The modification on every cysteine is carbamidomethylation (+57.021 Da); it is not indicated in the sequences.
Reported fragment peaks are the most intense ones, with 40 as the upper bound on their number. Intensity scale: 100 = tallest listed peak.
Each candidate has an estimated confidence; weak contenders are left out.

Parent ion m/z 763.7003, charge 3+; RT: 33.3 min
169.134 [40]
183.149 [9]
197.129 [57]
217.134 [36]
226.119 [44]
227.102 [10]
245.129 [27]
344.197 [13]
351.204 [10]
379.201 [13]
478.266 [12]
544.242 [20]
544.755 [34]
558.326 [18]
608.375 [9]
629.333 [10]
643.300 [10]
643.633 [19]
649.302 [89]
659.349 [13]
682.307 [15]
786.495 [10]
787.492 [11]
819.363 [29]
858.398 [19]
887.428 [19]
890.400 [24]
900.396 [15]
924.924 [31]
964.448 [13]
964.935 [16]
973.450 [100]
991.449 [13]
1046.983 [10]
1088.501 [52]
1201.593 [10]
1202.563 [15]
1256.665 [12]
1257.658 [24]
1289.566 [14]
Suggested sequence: VPFPPFSDISNPTAHENYEK
Estimated probability: 0.99
Runners-up: n/a
Calculated monoisotopic mass: 2288.0750 Da | Precursor error: +1.8 ppm
Fragment ions: 682.307 = y5; 819.363 = y6 +H; 890.400 = y7 +A; 991.449 = y8 +T; 1088.501 = y9 +P; 544.755 = y9^2+; 1289.566 = y11 +SN; 924.924 = y16^2+; 973.450 = y17^2+ +P; 649.302 = y17^3+; 1046.983 = y18^2+ +F; 197.129 = b2 +VP; 344.197 = b3 +F; 887.428 = b8; 1201.593 = b11 +ISN; 964.448 = y17-18^2+; 964.935 = y17-17^2+; 169.134 = a2; 217.134 = PF-28 internal; 245.129 = PF internal; 544.242 = PPFSD internal

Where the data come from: This one is from Homo sapiens. Recorded for this sample: material: breast milk. Which fragmentation method? HCD.